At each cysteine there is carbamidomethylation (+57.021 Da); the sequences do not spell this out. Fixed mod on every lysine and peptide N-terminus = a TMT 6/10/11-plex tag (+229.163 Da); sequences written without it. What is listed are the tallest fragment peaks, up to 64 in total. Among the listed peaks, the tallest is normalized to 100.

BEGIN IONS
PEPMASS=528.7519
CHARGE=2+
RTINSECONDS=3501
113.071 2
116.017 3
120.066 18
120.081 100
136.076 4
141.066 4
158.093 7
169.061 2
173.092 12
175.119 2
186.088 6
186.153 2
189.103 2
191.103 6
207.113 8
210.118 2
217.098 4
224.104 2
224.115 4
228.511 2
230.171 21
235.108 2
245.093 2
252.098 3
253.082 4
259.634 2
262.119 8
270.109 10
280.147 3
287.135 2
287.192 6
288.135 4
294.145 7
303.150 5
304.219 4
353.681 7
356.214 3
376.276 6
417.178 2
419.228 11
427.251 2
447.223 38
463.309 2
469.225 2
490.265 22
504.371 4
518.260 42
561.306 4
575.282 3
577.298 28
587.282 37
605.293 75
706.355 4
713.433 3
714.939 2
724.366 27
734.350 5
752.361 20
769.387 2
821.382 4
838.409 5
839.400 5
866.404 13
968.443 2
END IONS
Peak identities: 120.081 = imm F, 605.293 = b4+, 518.260 = b3+, 447.223 = b2+, 587.282 = b4-H2O+, 577.298 = a4+, 724.366 = a5+, 490.265 = a3+, 230.171 = tag ion, 752.361 = b5+, 120.066 = y1+, 866.404 = b6+, 173.092 = y2-H2O+, 419.228 = a2+, 262.119 = int(FN), 207.113 = int(SF-CO), 158.093 = int(NA-CO), 186.088 = int(NA), 287.192 = b1+, 191.103 = y2+, 734.350 = b5-H2O+, 838.409 = a6+, 217.098 = int(SF-H2O), 287.135 = y3-H2O+, 235.108 = int(SF)
Plausible peptides:
1. GCASFNAT: 99%
Error: -1.5 ppm
Intensity explained: 80%
Backbone bonds with an ion: 7 of 7
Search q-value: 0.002
Source protein: Elongation factor 1-alpha (TEF1, P02994)
Protein's organism: Saccharomyces cerevisiae
Measured neutral mass: 1055.489 Da
Specificity: one end was not made by the enzyme

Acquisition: The sample material stems from Saccharomyces cerevisiae. Conditions of this sample: strain: BY4743 (diploid); material: isolated nuclei. Digestion of the proteins employed trypsin. Mass spectrometer: Q Exactive.